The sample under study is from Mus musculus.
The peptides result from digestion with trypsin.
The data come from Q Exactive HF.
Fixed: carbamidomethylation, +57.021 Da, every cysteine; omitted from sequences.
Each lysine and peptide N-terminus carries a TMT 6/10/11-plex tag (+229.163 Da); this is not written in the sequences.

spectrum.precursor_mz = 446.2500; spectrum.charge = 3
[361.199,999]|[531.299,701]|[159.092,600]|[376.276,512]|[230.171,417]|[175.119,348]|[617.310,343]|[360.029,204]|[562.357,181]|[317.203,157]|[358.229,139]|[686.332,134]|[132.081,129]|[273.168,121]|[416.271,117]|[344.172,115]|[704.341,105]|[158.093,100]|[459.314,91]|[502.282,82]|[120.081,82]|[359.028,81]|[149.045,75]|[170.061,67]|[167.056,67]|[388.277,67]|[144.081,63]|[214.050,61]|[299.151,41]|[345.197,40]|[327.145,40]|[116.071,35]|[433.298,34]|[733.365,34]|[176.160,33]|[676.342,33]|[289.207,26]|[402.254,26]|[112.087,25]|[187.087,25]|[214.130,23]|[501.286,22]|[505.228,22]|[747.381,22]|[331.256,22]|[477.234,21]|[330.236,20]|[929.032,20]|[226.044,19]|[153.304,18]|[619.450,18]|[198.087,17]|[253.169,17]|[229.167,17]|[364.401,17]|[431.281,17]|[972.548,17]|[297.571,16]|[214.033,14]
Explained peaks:
m/z 376.276: y(1)+ +K
m/z 562.357: y(2)+ +W
m/z 317.203: y(3)++ +A
m/z 358.229: b(1)+ +Q
m/z 502.282: b(3)+ +SG
m/z 617.310: b(4)+ +D
m/z 704.341: b(5)+ +S
m/z 273.168: y(2)-NH3++
m/z 686.332: b(5)-H2O+
m/z 330.236: a(1)+
m/z 159.092: W immonium
m/z 230.171: cleaved tag
Peptide call: QSGDSAWK
Estimated probability: 98%
Modified residues: only the fixed ones
Molecular formula: C53[13C]8H95N13[15N]2O18
Mass error: +7.0 ppm
Explained intensity: 41%
Bond coverage: 6 of 7
Protein: Titin (Ttn, A2ASS6)
Residues: 32260-32267
Protein's organism: Mus musculus